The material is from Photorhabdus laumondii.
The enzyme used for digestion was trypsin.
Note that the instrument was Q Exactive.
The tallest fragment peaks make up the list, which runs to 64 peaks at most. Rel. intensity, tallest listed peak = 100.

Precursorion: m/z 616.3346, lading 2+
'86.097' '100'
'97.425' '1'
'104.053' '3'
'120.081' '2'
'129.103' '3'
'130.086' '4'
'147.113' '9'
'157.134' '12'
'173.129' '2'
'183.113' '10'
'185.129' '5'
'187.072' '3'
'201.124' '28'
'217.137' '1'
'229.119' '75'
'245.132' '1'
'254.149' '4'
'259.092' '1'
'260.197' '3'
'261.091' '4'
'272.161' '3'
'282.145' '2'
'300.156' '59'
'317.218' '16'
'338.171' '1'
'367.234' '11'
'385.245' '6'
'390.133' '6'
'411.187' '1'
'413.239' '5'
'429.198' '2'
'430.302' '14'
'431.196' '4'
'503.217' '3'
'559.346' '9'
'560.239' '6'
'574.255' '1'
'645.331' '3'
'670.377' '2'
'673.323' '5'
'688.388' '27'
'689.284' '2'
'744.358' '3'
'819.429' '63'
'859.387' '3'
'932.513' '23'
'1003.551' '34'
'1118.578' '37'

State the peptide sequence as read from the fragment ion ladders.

From precursor m/z 616.3346 and charge 2+, the neutral mass comes to 1230.655 Da.

y series, C-terminal residue first, counted from water plus a proton (19.018):
y1 147.113: +128.095 = K
y2 260.197: +113.084 = L/I
y3 317.218: +57.021 = G
y4 430.302: +113.084 = L/I
y5 559.346: +129.044 = E
y6 688.388: +129.042 = E
y7 819.429: +131.041 = M
y8 932.513: +113.084 = L/I
y9 1003.551: +71.038 = A
y10 1118.578: +115.027 = D
Gap between the last y ion and the whole peptide (MH+): 113.08 = L/I

The b ladder begins at 1.007 (a proton) and is read from the N-terminus:
b2 229.119: +228.112 = a gap, perhaps D + L/I, or E + V, or M + P
b3 300.156: +71.037 = A
b4 413.239: +113.083 = L/I
b6 673.323: +260.084 = a gap, perhaps E + M

Match: IDALMEELGIK, calculated mass 1230.653 Da. The mass differences alone cannot distinguish L from I.

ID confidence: very high
Marked peaks: immonium L/I = 86.097, immonium M = 104.053, y1-H2O = 129.103, y1-NH3 = 130.086, y1 = 147.113, internal-AL-CO = 157.134, internal-AL = 185.129, internal-DA = 187.072, a2 = 201.124, internal-LM-CO = 217.137, b2 = 229.119, internal-LM = 245.132, internal-EE = 259.092, y2 = 260.197, internal-ME = 261.091, a3 = 272.161, b3-H2O = 282.145, b3 = 300.156, y3 = 317.218, a4 = 385.245, internal-MEE = 390.133, b4 = 413.239, internal-EELG = 429.198, y4 = 430.302, internal-DALM = 431.196, internal-LMEE = 503.217, y5 = 559.346, a6 = 645.331, y6-H2O = 670.377, b6 = 673.323, y6 = 688.388, y7 = 819.429, y8 = 932.513, y9 = 1003.551, y10 = 1118.578